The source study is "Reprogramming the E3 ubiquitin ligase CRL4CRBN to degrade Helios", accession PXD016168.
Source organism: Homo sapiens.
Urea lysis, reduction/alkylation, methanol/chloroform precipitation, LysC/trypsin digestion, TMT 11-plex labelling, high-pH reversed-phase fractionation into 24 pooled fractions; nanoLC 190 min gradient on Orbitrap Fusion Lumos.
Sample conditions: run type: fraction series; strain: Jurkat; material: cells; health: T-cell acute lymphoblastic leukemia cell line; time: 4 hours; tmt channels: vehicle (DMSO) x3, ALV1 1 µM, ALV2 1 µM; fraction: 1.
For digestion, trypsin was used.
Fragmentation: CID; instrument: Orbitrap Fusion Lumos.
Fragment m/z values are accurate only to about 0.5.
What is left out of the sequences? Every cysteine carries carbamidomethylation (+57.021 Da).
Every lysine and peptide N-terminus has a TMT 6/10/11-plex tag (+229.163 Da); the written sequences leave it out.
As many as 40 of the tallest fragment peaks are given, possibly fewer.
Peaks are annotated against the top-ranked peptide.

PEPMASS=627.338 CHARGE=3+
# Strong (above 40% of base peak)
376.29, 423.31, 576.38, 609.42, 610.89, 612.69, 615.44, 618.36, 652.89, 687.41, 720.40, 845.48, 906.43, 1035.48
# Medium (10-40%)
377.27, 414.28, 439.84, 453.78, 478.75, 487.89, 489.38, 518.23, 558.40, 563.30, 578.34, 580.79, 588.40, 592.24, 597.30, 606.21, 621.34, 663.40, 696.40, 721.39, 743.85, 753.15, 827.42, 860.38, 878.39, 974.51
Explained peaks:
376.29: y1
423.31: y6²⁺
453.78: b7²⁺
478.75: y7-H2O²⁺
487.89: y7²⁺
489.38: y2
518.23: b8²⁺
558.40: y3-H2O
576.38: y3
580.79: y8²⁺
588.40: b10-H2O²⁺
592.24: b4
597.30: b10²⁺
609.42: y9²⁺
621.34: prec-H2O³⁺
652.89: b11²⁺
663.40: b5
687.41: y4
696.40: b12²⁺
720.40: b6
721.39: b6 13C
753.15: b13²⁺
827.42: y6-H2O
845.48: y6
906.43: b7
974.51: y7
1035.48: b8
Best hit: FAGSAGWEGTE[-18.0106]SLK (likely) / FAGSAGWEGT[-18.0106]ESLK (unlikely)
The fragments leave the site open.
Protein's organism: Homo sapiens | Observed mass: 1878.992 Da